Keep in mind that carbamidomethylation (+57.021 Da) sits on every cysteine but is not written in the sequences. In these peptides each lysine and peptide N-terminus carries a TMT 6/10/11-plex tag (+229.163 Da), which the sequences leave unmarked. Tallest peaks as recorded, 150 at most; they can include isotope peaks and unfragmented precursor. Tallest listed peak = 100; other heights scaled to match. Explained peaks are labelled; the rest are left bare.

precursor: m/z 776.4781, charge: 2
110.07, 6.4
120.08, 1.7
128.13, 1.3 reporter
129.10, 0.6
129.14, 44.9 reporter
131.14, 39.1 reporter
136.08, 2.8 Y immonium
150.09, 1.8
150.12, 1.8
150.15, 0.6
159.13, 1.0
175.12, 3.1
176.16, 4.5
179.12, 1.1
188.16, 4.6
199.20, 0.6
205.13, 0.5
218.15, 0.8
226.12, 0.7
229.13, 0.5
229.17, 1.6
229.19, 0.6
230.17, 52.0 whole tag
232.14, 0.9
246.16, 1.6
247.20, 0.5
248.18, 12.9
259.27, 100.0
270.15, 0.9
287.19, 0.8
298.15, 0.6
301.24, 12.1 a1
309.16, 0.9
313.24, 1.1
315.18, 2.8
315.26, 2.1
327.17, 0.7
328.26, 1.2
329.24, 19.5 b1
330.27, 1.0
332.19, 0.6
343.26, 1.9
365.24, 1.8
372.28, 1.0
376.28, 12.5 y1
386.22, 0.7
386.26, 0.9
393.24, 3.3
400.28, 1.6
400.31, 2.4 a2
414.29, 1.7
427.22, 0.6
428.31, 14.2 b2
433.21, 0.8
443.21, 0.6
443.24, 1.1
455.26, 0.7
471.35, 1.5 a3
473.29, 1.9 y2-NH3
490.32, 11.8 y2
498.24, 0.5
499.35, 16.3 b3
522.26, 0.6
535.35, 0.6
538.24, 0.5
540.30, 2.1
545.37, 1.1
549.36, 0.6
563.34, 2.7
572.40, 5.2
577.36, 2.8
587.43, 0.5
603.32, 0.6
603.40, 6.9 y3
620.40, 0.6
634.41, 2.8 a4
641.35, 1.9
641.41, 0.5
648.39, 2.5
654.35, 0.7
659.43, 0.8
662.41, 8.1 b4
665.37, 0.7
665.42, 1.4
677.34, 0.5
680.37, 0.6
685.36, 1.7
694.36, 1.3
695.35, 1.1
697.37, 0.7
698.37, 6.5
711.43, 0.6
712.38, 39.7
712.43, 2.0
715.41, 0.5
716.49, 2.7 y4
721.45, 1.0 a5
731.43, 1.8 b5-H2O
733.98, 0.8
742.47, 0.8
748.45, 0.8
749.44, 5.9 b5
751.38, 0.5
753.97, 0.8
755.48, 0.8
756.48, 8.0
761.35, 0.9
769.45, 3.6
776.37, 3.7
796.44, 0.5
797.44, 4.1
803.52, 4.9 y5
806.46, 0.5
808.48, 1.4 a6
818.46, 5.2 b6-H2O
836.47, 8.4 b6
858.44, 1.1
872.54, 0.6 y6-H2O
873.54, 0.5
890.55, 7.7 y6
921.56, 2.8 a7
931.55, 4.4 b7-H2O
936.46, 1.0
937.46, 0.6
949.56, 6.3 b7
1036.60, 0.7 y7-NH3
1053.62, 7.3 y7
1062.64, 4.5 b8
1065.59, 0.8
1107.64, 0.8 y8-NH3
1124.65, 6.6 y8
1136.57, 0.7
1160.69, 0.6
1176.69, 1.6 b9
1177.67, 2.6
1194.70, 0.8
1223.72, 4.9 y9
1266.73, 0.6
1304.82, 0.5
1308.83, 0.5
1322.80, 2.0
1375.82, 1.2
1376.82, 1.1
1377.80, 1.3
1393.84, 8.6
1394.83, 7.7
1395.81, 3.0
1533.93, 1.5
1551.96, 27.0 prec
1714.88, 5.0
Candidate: VVAYSSLINK
Certainty: 99%
Also possible: nothing close
Formula: C66[13C]8H124N14[15N]2O19
Precursor mass error: -1.4 ppm
Bond coverage: 9 of 9
Organism: Bacillus subtilis
Observed mass: 1550.942 Da
Probable second peptide in the scan: YFTGVPSPVK (2+, m/z 776.96): b2 540.30, y3 572.40, b3 641.35, y4 659.43, b4 698.37, y5 756.48, b5 797.44, y9 1160.69

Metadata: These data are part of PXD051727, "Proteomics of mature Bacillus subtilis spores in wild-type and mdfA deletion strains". The origin of the sample is Bacillus subtilis PY79. Sample details: strain: PY79; material: mature spores; extract: high pH reversed-phase peptide fraction; fraction: 7. The protein sample was treated with trypsin for digestion. Instrument | Orbitrap Fusion.